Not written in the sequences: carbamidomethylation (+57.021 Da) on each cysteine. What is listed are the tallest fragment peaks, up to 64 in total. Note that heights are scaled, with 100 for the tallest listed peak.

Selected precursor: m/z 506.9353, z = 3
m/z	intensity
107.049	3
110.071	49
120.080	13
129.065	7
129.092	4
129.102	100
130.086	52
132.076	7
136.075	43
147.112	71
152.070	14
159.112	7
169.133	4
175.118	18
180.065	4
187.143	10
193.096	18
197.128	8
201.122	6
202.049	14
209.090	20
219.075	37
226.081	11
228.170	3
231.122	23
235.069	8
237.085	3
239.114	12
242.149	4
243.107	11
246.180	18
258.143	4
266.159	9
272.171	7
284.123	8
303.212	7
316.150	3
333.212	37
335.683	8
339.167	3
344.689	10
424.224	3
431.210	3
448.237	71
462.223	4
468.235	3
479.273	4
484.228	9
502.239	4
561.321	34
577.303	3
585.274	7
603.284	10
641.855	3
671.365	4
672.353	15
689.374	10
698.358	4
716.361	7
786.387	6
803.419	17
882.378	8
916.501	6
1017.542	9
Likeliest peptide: no reliable match

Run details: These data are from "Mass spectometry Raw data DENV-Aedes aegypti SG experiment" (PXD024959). Species listed for the study: Aedes aegypti and Dengue virus. Digestion of the proteins employed trypsin.